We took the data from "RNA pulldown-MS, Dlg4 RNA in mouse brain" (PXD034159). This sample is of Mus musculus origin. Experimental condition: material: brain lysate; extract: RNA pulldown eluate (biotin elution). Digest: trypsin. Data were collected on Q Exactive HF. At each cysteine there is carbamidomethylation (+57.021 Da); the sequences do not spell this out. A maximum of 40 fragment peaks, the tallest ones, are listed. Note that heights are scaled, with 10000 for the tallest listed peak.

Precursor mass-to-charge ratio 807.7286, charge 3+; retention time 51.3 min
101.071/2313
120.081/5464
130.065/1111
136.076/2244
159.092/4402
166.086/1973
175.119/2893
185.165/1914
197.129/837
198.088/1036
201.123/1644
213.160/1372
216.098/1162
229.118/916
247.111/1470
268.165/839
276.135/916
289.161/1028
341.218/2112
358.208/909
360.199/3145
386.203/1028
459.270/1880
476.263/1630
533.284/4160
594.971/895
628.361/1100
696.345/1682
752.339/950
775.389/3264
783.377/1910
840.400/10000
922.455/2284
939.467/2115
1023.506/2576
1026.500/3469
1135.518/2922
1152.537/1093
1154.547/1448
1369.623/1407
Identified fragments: y1 +R = 175.119, y2 +N = 289.161, y3 +A = 360.199, y4 +V = 459.270, y7 +GCV = 775.389, y8 +F = 922.455, y9 +T = 1023.506, y10 +E = 1152.537, b5 = 386.203, y10-NH3 = 1135.518, a2 = 101.071, a5 = 358.208, internal PV = 197.129, internal PVA = 268.165, imm. F = 120.081
Likeliest peptide: GALGSPVAAAGAAM(+15.99)QETFGCVVANR
Reliability: 0.90
Lower-ranked matches: nothing close
PTMs: oxidation on M14; Precursor mass error: +2.6 ppm; Share of listed intensity explained: 38%; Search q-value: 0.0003; Protein: Intracellular hyaluronan-binding protein 4 (Habp4, Q9JKS5); Order not shown by the fragments: G1-S5, P6-Q15, G19-V21